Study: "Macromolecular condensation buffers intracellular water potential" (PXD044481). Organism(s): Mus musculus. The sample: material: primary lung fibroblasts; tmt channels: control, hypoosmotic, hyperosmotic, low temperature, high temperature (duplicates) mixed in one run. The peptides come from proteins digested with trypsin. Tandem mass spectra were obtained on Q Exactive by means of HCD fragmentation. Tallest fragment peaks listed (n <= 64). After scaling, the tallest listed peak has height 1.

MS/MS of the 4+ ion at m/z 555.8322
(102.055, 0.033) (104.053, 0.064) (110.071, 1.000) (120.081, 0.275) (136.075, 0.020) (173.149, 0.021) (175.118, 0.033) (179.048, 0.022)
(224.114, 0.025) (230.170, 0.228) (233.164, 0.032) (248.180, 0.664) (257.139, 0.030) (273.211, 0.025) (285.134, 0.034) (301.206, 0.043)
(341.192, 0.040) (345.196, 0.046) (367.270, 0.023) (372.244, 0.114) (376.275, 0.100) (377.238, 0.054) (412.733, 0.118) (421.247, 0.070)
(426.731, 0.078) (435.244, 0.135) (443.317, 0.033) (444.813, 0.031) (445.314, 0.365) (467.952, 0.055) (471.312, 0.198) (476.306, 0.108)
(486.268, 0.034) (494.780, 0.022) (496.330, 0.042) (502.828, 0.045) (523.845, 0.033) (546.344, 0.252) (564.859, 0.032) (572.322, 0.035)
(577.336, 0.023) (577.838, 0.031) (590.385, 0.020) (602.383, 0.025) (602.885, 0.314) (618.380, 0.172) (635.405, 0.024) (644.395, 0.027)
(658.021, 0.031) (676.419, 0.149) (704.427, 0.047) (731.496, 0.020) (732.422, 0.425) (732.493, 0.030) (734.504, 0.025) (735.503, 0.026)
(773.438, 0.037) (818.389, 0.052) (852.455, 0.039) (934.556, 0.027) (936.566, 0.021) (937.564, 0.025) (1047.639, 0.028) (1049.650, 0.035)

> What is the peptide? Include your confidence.
[TMT6plex]-AAVFNHFISDGVK[TMT6plex]K[TMT6plex]
ID confidence: 99%

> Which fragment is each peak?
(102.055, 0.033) [?] (104.053, 0.064) [?] (110.071, 1.000) [imm H] (120.081, 0.275) [imm F] (136.075, 0.020) [?] (173.149, 0.021) [?] (175.118, 0.033) [?] (179.048, 0.022) [?]
(224.114, 0.025) [?] (230.170, 0.228) [intact tag] (233.164, 0.032) [?] (248.180, 0.664) [?] (257.139, 0.030) [int HF-28] (273.211, 0.025) [a1] (285.134, 0.034) [int HF] (301.206, 0.043) [b1]
(341.192, 0.040) [?] (345.196, 0.046) [?] (367.270, 0.023) [y2^2+] (372.244, 0.114) [b2] (376.275, 0.100) [y1] (377.238, 0.054) [?] (412.733, 0.118) [?] (421.247, 0.070) [?]
(426.731, 0.078) [b6-17^2+] (435.244, 0.135) [b6^2+] (443.317, 0.033) [a3] (444.813, 0.031) [?] (445.314, 0.365) [y4^2+] (467.952, 0.055) [?] (471.312, 0.198) [b3] (476.306, 0.108) [?]
(486.268, 0.034) [?] (494.780, 0.022) [?] (496.330, 0.042) [?] (502.828, 0.045) [y5^2+] (523.845, 0.033) [?] (546.344, 0.252) [y6^2+] (564.859, 0.032) [?] (572.322, 0.035) [?]
(577.336, 0.023) [?] (577.838, 0.031) [?] (590.385, 0.020) [a4] (602.383, 0.025) [?] (602.885, 0.314) [y7^2+] (618.380, 0.172) [b4] (635.405, 0.024) [?] (644.395, 0.027) [?]
(658.021, 0.031) [?] (676.419, 0.149) [y8^2+] (704.427, 0.047) [a5] (731.496, 0.020) [?] (732.422, 0.425) [b5] (732.493, 0.030) [?] (734.504, 0.025) [?] (735.503, 0.026) [?]
(773.438, 0.037) [?] (818.389, 0.052) [?] (852.455, 0.039) [b6-17] (934.556, 0.027) [?] (936.566, 0.021) [?] (937.564, 0.025) [?] (1047.639, 0.028) [?] (1049.650, 0.035) [?]